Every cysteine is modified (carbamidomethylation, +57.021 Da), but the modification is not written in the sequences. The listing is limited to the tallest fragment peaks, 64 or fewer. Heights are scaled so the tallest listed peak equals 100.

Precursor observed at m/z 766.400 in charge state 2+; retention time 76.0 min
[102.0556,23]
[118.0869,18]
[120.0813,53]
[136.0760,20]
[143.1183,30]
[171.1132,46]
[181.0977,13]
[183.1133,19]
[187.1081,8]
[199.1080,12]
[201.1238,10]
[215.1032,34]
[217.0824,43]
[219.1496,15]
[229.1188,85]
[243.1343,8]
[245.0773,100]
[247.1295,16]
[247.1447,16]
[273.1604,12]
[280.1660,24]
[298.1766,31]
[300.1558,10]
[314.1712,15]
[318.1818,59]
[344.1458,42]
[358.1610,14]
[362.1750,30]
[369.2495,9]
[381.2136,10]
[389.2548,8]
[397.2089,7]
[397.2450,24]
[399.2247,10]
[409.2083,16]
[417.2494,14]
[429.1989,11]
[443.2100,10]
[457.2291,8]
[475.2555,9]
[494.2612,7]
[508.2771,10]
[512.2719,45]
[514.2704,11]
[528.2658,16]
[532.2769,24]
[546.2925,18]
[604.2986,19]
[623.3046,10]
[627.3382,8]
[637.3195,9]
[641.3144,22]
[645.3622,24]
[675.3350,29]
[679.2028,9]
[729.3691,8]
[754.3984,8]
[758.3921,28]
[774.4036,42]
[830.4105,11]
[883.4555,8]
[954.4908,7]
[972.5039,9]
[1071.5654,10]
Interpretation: AVFVDLEPTVVDEV 99%
PTMs: none | Elemental formula: C70H110N14O24 | Monoisotopic mass: 1530.7817 Da | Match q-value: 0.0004 | Precursor neutral mass: 1530.785 Da | Cleavage: one end was not made by the enzyme
Interpreted peaks: imm(E) (102.0556), y1 (118.0869), imm(F) (120.0813), a2 (143.1183), b2 (171.1132), internal PT-H2O (181.0977), internal TV-H2O (183.1133), internal VD-CO (187.1081), internal PT (199.1080), internal TV (201.1238), internal VD (215.1032), internal DE-CO (217.0824), internal VF-CO (219.1496), y2-H2O (229.1188), internal LE (243.1343), internal DE (245.0773), y2 (247.1295), internal VF (247.1447), internal PTV-H2O (280.1660), internal PTV (298.1766), internal VVD (314.1712), b3 (318.1818), y3-H2O (344.1458), internal DLE (358.1610), a4 (389.2548), internal PTVV (397.2450), b4 (417.2494), y4-H2O (443.2100), internal VDLE (457.2291), internal FVDL (475.2555), internal PTVVD (512.2719), b5-H2O (514.2704), b5 (532.2769), internal PTVVDE (641.3144), b6 (645.3622), y7 (758.3921), b7 (774.4036), b9-H2O (954.4908), b9 (972.5039), b10 (1071.5654)

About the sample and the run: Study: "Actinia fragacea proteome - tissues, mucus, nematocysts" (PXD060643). The sample was sourced from Actinia fragacea. Protease for the digest: trypsin. MS/MS on Q Exactive HF, fragmentation by HCD.